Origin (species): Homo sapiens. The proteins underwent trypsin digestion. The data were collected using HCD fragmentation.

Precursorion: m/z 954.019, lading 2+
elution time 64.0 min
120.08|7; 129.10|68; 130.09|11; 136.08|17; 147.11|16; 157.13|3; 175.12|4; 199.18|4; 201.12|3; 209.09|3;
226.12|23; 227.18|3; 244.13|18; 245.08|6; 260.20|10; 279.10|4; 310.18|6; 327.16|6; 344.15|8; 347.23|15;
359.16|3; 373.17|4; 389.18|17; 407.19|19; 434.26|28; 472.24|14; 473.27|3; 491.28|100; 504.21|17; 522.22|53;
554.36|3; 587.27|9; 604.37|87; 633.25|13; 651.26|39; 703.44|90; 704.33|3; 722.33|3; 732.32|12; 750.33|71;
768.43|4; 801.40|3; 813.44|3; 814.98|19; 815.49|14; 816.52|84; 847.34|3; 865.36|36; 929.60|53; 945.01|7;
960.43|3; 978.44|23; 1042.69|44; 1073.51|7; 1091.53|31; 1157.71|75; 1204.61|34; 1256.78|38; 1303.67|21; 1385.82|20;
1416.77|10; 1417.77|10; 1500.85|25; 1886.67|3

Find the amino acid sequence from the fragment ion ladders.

The precursor is at m/z 954.019, its charge is 2+, and its neutral mass is 1906.023 Da.

y ladder, starting at 19.018 for water plus a proton, read from the C-terminus:
y1 147.11: +128.09 = K
y2 260.20: +113.09 = L/I
y3 347.23: +87.03 = S
y4 434.26: +87.03 = S
y5 491.28: +57.02 = G
y6 604.37: +113.09 = L/I
y7 703.44: +99.07 = V
y8 816.52: +113.08 = L/I
y9 929.60: +113.08 = L/I
y10 1042.69: +113.09 = L/I
y11 1157.71: +115.02 = D
y12 1256.78: +99.07 = V
y13 1385.82: +129.04 = E
y14 1500.85: +115.03 = D
Delta (MH+ - last y): 406.18 = a gap of unknown composition

b series read N-terminus first; origin at a proton (1.007):
b2 279.10: +278.09 = perhaps D + Y, or F + M, or M + M(+15.99) (order unknown)
b3 407.19: +128.09 = K
b4 522.22: +115.03 = D
b5 651.26: +129.04 = E
b6 750.33: +99.07 = V
b7 865.36: +115.03 = D
b8 978.44: +113.08 = L/I
b9 1091.53: +113.09 = L/I
b10 1204.61: +113.08 = L/I
b11 1303.67: +99.06 = V
b12 1416.77: +113.10 = L/I

Sequence with mass gaps: [278.09 Da]KDEVDLLLVLGSSLK. L = Leu or Ile.

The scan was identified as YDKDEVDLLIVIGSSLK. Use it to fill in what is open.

- YD: calculated 278.090, observed 278.09
The peptide's calculated mass is 1906.030 Da.

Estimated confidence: confident, 99%
Fragment ions: y1-18 (129.10); y1-17 (130.09); Y immonium (136.08); y1 (147.11); int(LL-28) (199.18); int(SL) (201.12); int(LL) (227.18); int(DK) (244.13); int(DE) (245.08); y2 (260.20); b2 (279.10); int(DEV) (344.15); y3 (347.23); int(DKD) (359.16); int(KDE) (373.17); b3-18 (389.18); b3 (407.19); y4 (434.26); int(KDEV) (472.24); y5-18 (473.27); y5 (491.28); b4-18 (504.21); b4 (522.22); y6 (604.37); b5-18 (633.25); b5 (651.26); y7 (703.44); a6 (722.33); b6-18 (732.32); b6 (750.33); y15^2 (814.98); y8 (816.52); b7-18 (847.34); b7 (865.36); y9 (929.60); precursor-18^2 (945.01); b8-18 (960.43); b8 (978.44); y10 (1042.69); b9-18 (1073.51); b9 (1091.53); y11 (1157.71); b10 (1204.61); y12 (1256.78); b11 (1303.67); y13 (1385.82); b12 (1416.77); b12 13C (1417.77); y14 (1500.85)